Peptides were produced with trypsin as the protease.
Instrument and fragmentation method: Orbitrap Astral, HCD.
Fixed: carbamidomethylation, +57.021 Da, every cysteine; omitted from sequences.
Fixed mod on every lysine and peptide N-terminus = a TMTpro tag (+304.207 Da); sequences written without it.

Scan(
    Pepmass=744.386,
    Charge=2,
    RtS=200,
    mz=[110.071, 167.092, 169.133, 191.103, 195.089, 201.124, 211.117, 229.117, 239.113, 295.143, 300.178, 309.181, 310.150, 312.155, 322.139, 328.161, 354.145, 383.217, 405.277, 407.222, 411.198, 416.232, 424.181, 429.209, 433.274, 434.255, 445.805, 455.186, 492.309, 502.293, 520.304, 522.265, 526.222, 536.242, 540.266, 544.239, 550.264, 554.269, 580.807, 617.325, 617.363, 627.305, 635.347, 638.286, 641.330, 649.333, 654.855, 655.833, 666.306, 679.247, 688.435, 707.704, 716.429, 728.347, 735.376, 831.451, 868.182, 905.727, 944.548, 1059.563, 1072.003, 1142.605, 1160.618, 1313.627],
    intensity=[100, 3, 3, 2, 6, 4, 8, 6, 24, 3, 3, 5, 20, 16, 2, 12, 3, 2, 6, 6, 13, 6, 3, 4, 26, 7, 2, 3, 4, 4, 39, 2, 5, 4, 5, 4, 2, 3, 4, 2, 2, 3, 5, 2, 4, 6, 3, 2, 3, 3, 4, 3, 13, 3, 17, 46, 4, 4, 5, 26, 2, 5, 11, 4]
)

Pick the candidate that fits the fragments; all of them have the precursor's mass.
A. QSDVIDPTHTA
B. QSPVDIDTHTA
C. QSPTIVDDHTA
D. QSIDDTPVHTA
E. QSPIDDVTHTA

B.

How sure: high, 99%
Ion assignments: {"191.103": "y(2)+", "328.161": "y(3)+", "429.209": "y(4)+", "544.239": "y(5)+", "433.274": "b(1)+", "520.304": "b(2)+", "617.363": "b(3)+", "716.429": "b(4)+", "831.451": "b(5)+", "944.548": "b(6)+", "1059.563": "b(7)+", "1160.618": "b(8)+", "649.333": "b(9)++", "310.150": "y(3)-H2O+", "411.198": "y(4)-H2O+", "526.222": "y(5)-H2O+", "502.293": "b(2)-H2O+", "1142.605": "b(8)-H2O+", "405.277": "a(1)+", "492.309": "a(2)+", "688.435": "a(4)+", "735.376": "prec-H2O++", "201.124": "DI-CO internal", "211.117": "TH-CO internal", "229.117": "DI internal", "239.113": "TH internal", "312.155": "PVD internal", "540.266": "PVDID internal", "110.071": "immonium H"}